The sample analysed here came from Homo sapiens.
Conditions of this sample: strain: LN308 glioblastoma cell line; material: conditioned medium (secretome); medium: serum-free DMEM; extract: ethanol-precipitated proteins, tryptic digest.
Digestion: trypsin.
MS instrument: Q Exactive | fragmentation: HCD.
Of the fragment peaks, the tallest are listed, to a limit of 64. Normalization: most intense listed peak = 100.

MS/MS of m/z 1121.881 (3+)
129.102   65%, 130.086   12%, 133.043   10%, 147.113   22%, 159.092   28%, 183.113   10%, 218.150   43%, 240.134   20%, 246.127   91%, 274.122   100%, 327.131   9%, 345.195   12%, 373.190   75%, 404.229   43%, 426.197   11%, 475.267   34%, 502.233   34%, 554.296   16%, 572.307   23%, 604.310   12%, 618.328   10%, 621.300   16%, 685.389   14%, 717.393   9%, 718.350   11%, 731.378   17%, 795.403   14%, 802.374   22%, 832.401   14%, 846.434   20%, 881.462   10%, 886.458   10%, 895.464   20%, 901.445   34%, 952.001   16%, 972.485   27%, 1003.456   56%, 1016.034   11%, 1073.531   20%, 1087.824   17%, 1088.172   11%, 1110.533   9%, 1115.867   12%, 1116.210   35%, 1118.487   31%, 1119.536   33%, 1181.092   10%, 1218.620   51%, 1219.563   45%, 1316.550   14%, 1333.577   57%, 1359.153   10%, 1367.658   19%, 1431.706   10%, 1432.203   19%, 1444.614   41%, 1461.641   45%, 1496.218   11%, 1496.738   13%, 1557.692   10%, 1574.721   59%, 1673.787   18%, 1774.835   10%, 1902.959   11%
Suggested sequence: C[Carbamidomethyl]LVEKGDVAFVKDQTVIQNTDGNNNEAWAK (99%)
Theoretical neutral mass: 3362.6201 Da | Matched intensity: 79% | Bonds covered: 23 of 29 | Protein match: Serotransferrin (TF, Q29443) | Species: Bos taurus | Residues whose order the peaks leave open: C1-L2, G6-D7, F10-V11, K12-D13, N19-T20, G22-N23
Peaks accounted for: 147.11 y(1)+ +K | 218.15 y(2)+ +A | 404.23 y(3)+ +W | 475.27 y(4)+ +A | 604.31 y(5)+ +E | 718.35 y(6)+ +N | 832.40 y(7)+ +N | 1003.46 y(9)+ +GN | 1118.49 y(10)+ +D | 1333.58 y(12)+ +NT | 1461.64 y(13)+ +Q | 1574.72 y(14)+ +I | 1673.79 y(15)+ +V | 1774.84 y(16)+ +T | 1367.66 y(25)++ | 1431.71 y(26)++ +K | 1496.22 y(27)++ +E | 274.12 b(2)+ +C[Carbamidomethyl]L | 373.19 b(3)+ +V | 502.23 b(4)+ +E | 802.37 b(7)+ +KGD | 901.45 b(8)+ +V | 972.49 b(9)+ +A | 1218.62 b(11)+ +FV | 731.38 b(13)++ +KD | 795.40 b(14)++ +Q | 895.46 b(16)++ +TV | 952.00 b(17)++ +I | 1016.03 b(18)++ +Q | 1181.09 b(21)++ +NTD | 129.10 y(1)-H2O+ | 130.09 y(1)-NH3+ | 1316.55 y(12)-NH3+ | 1444.61 y(13)-NH3+ | 1557.69 y(14)-NH3+ | 1359.15 y(25)-NH3++ | 886.46 b(16)-H2O++ | 133.04 a(1)+ | 246.13 a(2)+ | 345.20 a(3)+ | 1116.21 parent-NH3+++ | 159.09 W immonium | 1432.20 y(26)++ M+1